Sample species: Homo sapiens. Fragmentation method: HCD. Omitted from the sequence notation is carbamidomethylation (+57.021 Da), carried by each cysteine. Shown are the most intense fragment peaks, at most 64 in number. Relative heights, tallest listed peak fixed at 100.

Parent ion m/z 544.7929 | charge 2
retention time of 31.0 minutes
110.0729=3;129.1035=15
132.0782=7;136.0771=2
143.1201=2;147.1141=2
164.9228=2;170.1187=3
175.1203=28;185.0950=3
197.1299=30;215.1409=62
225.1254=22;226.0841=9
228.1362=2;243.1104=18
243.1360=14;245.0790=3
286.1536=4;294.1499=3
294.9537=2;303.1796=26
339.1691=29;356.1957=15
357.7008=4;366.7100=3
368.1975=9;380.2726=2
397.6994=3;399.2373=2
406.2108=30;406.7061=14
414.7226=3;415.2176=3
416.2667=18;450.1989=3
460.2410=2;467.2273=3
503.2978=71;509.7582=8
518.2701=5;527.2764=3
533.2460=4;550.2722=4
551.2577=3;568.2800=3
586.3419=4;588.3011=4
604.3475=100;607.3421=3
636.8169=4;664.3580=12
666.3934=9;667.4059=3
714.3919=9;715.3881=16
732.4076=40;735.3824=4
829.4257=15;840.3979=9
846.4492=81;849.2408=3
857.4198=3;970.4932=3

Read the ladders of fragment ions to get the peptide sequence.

For the precursor at m/z 544.7929 in charge state 2+, the neutral mass is 1087.571 Da.

From a start of water plus a proton (19.018), the y ions read from the C-terminal end:
y1 175.1203: +156.1025 = R
y2 303.1796: +128.0593 = Q
y3 416.2667: +113.0871 = L/I
y4 503.2978: +87.0311 = S
y5 604.3475: +101.0497 = T
y6 732.4076: +128.0601 = Q
y7 846.4492: +114.0416 = N
Intact peptide (MH+) less the final y ion: 242.13 = maybe E + L/I, or K + N; order not shown

The steps fix [gap 242.13]NQTSLQR, where a mass stands for residues that they leave open. Any L could be I.

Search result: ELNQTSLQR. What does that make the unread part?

242.13: EL, 242.127 by calculation
Peptide mass: 1087.562 Da (calculated).

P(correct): 0.99
Identified fragments: 175.1203 = y1+ | 215.1409 = a2+ | 225.1254 = b2-H2O+ | 228.1362 = int. LN | 243.1104 = int. NQ | 243.1360 = b2+ | 286.1536 = y2-NH3+ | 303.1796 = y2+ | 339.1691 = b3-H2O+ | 356.1957 = int. LNQ | 357.7008 = y6-H2O++ | 366.7100 = y6++ | 399.2373 = y3-NH3+ | 414.7226 = y7-H2O++ | 415.2176 = y7-NH3++ | 416.2667 = y3+ | 467.2273 = b4-H2O+ | 503.2978 = y4+ | 568.2800 = b5-H2O+ | 586.3419 = y5-H2O+ | 604.3475 = y5+ | 714.3919 = y6-H2O+ | 732.4076 = y6+ | 829.4257 = y7-NH3+ | 846.4492 = y7+